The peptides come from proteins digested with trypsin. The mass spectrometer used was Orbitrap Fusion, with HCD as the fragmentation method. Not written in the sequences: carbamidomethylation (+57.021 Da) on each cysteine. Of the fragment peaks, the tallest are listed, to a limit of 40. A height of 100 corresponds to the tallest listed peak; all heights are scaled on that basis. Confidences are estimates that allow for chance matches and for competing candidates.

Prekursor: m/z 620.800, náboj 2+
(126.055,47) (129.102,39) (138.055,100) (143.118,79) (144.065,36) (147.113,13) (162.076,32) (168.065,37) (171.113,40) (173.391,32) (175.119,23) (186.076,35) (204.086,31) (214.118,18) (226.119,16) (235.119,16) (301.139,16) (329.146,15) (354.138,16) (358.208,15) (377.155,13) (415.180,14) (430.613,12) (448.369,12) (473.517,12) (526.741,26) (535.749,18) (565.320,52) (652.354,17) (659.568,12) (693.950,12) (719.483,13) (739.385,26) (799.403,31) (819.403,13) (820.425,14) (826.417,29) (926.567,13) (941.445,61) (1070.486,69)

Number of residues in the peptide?
The peptide is 12 residues long.

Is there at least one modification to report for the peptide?
No, there is none to report.

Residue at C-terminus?
It is arginine (R).

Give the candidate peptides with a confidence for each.
AVEDSSSPHGVR
How sure: 99%

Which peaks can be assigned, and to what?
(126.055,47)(none) (129.102,39)(none) (138.055,100)(none) (143.118,79)(a2) (144.065,36)(none) (147.113,13)(none) (162.076,32)(none) (168.065,37)(none) (171.113,40)(b2) (173.391,32)(none) (175.119,23)(y1) (186.076,35)(none) (204.086,31)(none) (214.118,18)(none) (226.119,16)(none) (235.119,16)(internal-PH) (301.139,16)(none) (329.146,15)(none) (354.138,16)(none) (358.208,15)(none) (377.155,13)(none) (415.180,14)(b4) (430.613,12)(none) (448.369,12)(none) (473.517,12)(none) (526.741,26)(y10-H2O++) (535.749,18)(y10++) (565.320,52)(y5) (652.354,17)(y6) (659.568,12)(none) (693.950,12)(none) (719.483,13)(none) (739.385,26)(y7) (799.403,31)(none) (819.403,13)(none) (820.425,14)(none) (826.417,29)(y8) (926.567,13)(none) (941.445,61)(y9) (1070.486,69)(y10)

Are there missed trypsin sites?
Zero.

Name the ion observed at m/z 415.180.
For m/z 415.180, the assignment is b4: the first 4 residues (AVED), charge 1+.

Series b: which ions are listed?
b2 and b4.

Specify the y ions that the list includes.
y1, y5, y6, y7, y8, y9 and y10.